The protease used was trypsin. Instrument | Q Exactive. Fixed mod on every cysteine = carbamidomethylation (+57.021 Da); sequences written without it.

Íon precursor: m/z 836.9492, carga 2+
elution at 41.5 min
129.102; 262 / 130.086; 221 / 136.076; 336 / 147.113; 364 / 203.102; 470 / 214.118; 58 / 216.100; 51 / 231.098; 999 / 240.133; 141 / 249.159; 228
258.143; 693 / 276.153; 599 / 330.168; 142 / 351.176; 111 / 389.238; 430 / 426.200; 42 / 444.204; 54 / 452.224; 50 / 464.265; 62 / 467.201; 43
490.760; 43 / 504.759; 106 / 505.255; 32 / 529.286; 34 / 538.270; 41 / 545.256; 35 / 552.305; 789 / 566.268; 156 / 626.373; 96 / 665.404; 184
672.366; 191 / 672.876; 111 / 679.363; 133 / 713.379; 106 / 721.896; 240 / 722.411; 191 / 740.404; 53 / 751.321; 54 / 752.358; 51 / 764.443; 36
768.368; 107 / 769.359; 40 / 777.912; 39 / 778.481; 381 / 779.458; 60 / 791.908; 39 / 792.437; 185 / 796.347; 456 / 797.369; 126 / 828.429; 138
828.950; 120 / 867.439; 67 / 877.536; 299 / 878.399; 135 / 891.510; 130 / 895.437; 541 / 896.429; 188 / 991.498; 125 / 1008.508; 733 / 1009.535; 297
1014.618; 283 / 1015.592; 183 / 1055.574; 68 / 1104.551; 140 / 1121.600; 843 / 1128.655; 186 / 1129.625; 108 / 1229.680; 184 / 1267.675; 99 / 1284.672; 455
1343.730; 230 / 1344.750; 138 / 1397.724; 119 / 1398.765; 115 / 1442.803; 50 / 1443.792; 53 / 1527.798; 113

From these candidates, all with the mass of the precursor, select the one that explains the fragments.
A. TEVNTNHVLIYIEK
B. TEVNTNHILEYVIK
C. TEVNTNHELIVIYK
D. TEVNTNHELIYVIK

A
Counting the matched b and y ions gives 24 for A, 15 for B, 14 for C and 14 for D.

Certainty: 0.99
What each peak is: 129.10 y1-H2O | 130.09 y1-NH3 | 136.08 imm(Y) | 147.11 y1 | 203.10 a2 | 214.12 VN internal | 216.10 NT internal | 231.10 b2 | 258.14 y2-H2O | 276.15 y2 | 330.17 b3 | 351.18 NHV internal | 389.24 y3 | 426.20 b4-H2O | 444.20 b4 | 452.22 TNHV internal | 464.27 NHVL internal | 467.20 NTNH internal | 504.76 b9^2 | 545.26 b5 | 552.31 y4 | 672.37 y11^2 | 713.38 y12-NH3^2 | 721.90 y12^2 | 768.37 a7 | 777.91 y13-NH3^2 | 778.48 y6 | 796.35 b7 | 828.43 prec-NH3^2 | 877.54 y7 | 878.40 b8-NH3 | 895.44 b8 | 991.50 b9-NH3 | 1008.51 b9 | 1014.62 y8 | 1104.55 b10-NH3 | 1121.60 b10 | 1128.66 y9 | 1229.68 y10 | 1284.67 b11 | 1343.73 y11 | 1397.72 b12 | 1442.80 y12